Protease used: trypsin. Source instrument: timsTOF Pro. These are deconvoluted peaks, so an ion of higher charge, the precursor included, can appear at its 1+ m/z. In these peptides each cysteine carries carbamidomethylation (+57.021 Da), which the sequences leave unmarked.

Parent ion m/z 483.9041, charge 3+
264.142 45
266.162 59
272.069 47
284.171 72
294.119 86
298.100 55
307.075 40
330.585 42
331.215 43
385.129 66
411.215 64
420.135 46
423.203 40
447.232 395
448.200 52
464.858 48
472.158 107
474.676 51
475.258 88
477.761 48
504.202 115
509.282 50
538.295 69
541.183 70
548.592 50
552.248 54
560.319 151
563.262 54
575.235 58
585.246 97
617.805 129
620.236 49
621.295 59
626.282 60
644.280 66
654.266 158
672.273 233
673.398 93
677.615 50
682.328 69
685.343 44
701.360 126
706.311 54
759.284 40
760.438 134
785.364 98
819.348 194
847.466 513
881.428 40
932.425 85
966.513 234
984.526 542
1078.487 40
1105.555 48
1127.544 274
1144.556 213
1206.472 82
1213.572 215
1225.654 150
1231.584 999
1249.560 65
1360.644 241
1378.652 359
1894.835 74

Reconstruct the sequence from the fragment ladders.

The precursor, m/z 483.9041 with charge state 3+, has neutral mass 1448.690 Da.

y series from the C-terminal end, starting value H2O + H+ (19.018):
y2 284.171: +265.153 = a gap that could be H + K
y3 447.232: +163.061 = Y
y4 560.319: +113.087 = L/I
y5 673.398: +113.079 = L/I
y6 760.438: +87.040 = S
y7 847.466: +87.028 = S
y8 984.526: +137.060 = H
y9 1144.556: +160.030 = C(+57.02)
y10 1231.584: +87.028 = S
y11 1378.652: +147.068 = F
What remains between the final y ion and the whole peptide (MH+)? 71.05 = A

So far the sequence reads AFSCHSSLLY[265.153], with masses in place of the unread parts. Mass does not tell L from I, so L stands for either.

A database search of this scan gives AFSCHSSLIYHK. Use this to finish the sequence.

HK weighs 265.154, for the gap of 265.153.
Total: 1448.687 Da calculated, 1448.690 Da from the precursor.

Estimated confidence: confident
What each peak is:
1231.584	y10
984.526	y8
847.466	y7
447.232	y3
1378.652	y11
1360.644	y11-H2O
966.513	y8-H2O
1213.572	y10-H2O
1144.556	y9
560.319	y4
760.438	y6
472.158	internal SCHS
673.398	y5
284.171	y2
385.129	internal SCH
266.162	y2-H2O
759.284	b7-H2O